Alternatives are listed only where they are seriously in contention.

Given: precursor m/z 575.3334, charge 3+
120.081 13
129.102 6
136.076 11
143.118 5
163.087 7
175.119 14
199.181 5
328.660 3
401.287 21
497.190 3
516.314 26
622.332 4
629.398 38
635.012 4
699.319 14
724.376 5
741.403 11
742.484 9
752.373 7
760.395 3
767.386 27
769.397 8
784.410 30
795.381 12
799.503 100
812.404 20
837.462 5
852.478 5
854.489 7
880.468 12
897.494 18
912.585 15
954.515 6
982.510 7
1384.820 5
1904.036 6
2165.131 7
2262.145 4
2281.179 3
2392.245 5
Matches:
1) (+43.01)-FKHENIIGILDIIR (70%)
2) FK(+43.01)HENIIGILDIIR (15%)
3) none of these (15%)
The peaks do not settle the modification site.
Measured neutral mass: 1722.978 Da
Matched peaks (top candidate): 799.50 y7 | 629.40 y5 | 784.41 a6 | 516.31 y4 | 401.29 y3 | 812.40 b6 | 912.59 y8 | 699.32 b5 | 175.12 y1 | 120.08 immonium F | 795.38 b6-NH3 | 742.48 y6 | 163.09 a1 | 982.51 b8 | 954.52 a8

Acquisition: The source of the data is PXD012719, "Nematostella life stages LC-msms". The specimen is from Nematostella vectensis. Proteolysis: trypsin. Analysis was carried out on Q Exactive. The peak lists were processed by MaxQuant, which moves fragments of known charge to their 1+ m/z.